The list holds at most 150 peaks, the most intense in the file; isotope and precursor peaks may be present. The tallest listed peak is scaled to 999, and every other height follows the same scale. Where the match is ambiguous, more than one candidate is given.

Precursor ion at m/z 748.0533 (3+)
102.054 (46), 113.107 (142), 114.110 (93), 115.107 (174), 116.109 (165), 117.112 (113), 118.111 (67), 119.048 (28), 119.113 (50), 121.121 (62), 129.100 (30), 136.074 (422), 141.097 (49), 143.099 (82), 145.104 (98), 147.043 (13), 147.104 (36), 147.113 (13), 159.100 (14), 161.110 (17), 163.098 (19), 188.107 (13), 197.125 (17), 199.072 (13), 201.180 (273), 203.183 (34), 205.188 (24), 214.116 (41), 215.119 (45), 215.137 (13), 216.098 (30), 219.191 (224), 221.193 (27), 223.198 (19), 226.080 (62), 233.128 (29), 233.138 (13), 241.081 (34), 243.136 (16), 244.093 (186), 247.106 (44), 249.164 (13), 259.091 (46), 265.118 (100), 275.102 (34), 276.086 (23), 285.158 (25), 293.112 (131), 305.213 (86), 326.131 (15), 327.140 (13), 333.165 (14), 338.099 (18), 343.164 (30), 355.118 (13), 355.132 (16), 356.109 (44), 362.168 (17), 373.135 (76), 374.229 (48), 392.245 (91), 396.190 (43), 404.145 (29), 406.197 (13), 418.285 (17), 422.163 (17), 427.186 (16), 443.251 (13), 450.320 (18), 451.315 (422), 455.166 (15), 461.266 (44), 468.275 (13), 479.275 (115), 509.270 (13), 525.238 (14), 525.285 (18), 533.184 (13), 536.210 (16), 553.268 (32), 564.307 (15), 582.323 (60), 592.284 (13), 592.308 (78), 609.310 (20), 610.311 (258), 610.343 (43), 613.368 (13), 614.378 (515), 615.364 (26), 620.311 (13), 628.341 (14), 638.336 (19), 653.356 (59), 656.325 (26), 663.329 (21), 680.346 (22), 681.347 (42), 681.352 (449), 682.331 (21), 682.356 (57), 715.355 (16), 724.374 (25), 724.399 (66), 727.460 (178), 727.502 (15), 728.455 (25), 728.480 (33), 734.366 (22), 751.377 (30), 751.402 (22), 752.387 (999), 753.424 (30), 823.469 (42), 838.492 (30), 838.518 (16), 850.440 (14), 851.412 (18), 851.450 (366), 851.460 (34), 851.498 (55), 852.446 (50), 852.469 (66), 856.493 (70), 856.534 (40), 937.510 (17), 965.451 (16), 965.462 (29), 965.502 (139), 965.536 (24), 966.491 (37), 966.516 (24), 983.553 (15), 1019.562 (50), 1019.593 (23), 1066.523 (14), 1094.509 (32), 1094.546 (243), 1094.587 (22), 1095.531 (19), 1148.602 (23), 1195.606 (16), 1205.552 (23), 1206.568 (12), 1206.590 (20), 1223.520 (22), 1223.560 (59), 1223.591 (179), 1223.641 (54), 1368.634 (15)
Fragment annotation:
451.315	y1 +K[iTRAQ8plex]
614.378	y2 +Y
727.460	y3 +L
856.493	y4 +E
1019.562	y5 +Y
1148.602	y6 +E
392.245	b1 +[iTRAQ8plex]-S
479.275	b2 +S
610.311	b3 +M
681.352	b4 +A
752.387	b5 +A
851.460	b6 +V
965.502	b7 +N
1094.546	b8 +E
1223.591	b9 +E
838.492	y4-H2O
461.266	b2-H2O
592.308	b3-H2O
663.329	b4-H2O
734.366	b5-H2O
1205.552	b9-H2O
1368.634	b10-H2O
582.323	a3
653.356	a4
214.116	int(VN)
216.098	int(NE-CO)
226.080	int(NE-H2O)
241.081	int(EE-H2O)
244.093	int(NE)
259.091	int(EE)
265.118	int(EY-CO)
275.102	int(EY-H2O)
293.112	int(EY)
373.135	int(NEE)
406.197	int(YEL)
102.054	imm(E)
136.074	imm(Y)
305.213	tag ion
113.107	reporter
114.110	reporter
115.107	reporter
116.109	reporter
117.112	reporter
118.111	reporter
119.113	reporter
121.121	reporter
682.356	b4 iso1
Match: [iTRAQ8plex]-SSMAAVNEEYELYK[iTRAQ8plex] (prob. 0.99)
Mods: an iTRAQ 8-plex tag on the N-terminus and an iTRAQ 8-plex tag on K14; Precursor mass error: -3.0 ppm; Backbone bonds with an ion: 13 of 13; From protein: IFT52 GIFT domain-containing protein (TEU_09575, A0A097QVQ7); Protein positions: 456-469; Organism: Thermococcus eurythermalis; Order not shown by the fragments: none

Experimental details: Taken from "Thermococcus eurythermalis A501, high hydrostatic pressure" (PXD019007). The analysed material came from Thermococcus eurythermalis. Sample conditions: strain: A501; material: cells; medium: Thermococcales rich medium; genome: CP008887-CP008888. Protein digestion was performed with trypsin. Acquisition instrument: TripleTOF 5600.